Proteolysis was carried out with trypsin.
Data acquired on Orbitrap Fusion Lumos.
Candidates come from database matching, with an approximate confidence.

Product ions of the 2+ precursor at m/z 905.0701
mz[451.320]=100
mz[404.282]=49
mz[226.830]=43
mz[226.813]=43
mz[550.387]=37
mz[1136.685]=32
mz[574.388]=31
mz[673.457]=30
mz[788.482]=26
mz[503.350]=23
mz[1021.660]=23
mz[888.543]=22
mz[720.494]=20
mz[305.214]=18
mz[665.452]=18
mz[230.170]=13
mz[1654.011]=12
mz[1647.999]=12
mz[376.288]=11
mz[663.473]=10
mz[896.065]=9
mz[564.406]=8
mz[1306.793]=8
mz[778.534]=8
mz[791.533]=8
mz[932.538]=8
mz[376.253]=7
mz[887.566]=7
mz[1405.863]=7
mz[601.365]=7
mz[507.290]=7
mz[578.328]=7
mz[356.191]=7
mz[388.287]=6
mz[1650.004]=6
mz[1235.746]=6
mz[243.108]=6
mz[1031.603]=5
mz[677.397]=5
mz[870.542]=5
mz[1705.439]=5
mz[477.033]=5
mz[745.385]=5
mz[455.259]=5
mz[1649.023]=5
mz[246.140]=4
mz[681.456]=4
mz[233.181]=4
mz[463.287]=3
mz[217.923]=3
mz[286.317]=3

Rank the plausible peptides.
* [+304.2071]-VVAVN[+0.9840]GSVLTIK[+304.2071]: 0.99

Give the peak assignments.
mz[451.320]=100 y1
mz[404.282]=49 b1
mz[226.830]=43 none
mz[226.813]=43 none
mz[550.387]=37 none
mz[1136.685]=32 y8
mz[574.388]=31 b3
mz[673.457]=30 b4
mz[788.482]=26 b5
mz[503.350]=23 b2
mz[1021.660]=23 y7
mz[888.543]=22 none
mz[720.494]=20 none
mz[305.214]=18 cleaved tag
mz[665.452]=18 y3
mz[230.170]=13 none
mz[1654.011]=12 none
mz[1647.999]=12 none
mz[376.288]=11 a1
mz[663.473]=10 none
mz[896.065]=9 parent-H2O 2+
mz[564.406]=8 y2
mz[1306.793]=8 y10
mz[778.534]=8 y4
mz[791.533]=8 none
mz[932.538]=8 b7
mz[376.253]=7 none
mz[887.566]=7 none
mz[1405.863]=7 y11
mz[601.365]=7 none
mz[507.290]=7 none
mz[578.328]=7 none
mz[356.191]=7 none
mz[388.287]=6 none
mz[1650.004]=6 none
mz[1235.746]=6 y9
mz[243.108]=6 none
mz[1031.603]=5 b8
mz[677.397]=5 none
mz[870.542]=5 none
mz[1705.439]=5 none
mz[477.033]=5 none
mz[745.385]=5 none
mz[455.259]=5 none
mz[1649.023]=5 none
mz[246.140]=4 none
mz[681.456]=4 none
mz[233.181]=4 none
mz[463.287]=3 none
mz[217.923]=3 none
mz[286.317]=3 none

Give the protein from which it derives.
Putative formyltransferase (Bd1681, Q6MMF2), residues 261 to 272.